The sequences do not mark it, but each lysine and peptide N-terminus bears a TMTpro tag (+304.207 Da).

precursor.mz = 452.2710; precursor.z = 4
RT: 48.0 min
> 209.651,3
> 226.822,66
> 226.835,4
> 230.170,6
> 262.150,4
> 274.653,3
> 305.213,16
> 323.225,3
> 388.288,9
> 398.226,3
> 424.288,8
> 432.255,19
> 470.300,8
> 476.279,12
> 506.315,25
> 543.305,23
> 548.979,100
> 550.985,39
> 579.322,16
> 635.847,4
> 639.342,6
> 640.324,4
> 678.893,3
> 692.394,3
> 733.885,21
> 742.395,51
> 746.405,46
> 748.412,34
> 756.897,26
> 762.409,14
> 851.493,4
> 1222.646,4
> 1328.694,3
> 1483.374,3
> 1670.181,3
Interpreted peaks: 506.315 y6²⁺; 432.255 y4; 305.213 tag ion; 579.322 y5; 476.279 b2; 639.342 b3; 262.150 y2; 678.893 b6-H2O²⁺; 398.226 b4²⁺
Putative peptide: GNYRKFGLSR [0.90]
Modified residues: only the fixed ones
Formula: C69[13C]14H134N20[15N]4O20
Precursor mass error: -0.5 ppm
Matched intensity: 17%
Backbone bonds with an ion: 6 of 9
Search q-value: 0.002
From protein: Small ribosomal subunit protein uS14 (rpsN, A0A150WNC6)
Residues: 72-81
Organism: Bdellovibrio bacteriovorus
Precursor neutral mass: 1805.055 Da

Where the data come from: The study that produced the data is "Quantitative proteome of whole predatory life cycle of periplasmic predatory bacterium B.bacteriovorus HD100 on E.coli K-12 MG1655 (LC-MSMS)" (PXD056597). Taxonomy: Bdellovibrio bacteriovorus HD100. Conditions of this sample: strain: HD100 and K-12 MG1655; material: cell pellet; genotype: wild type; medium: Ca/HEPES buffer. Protein cleavage by trypsin. Tandem mass spectra were obtained on Orbitrap Fusion Lumos.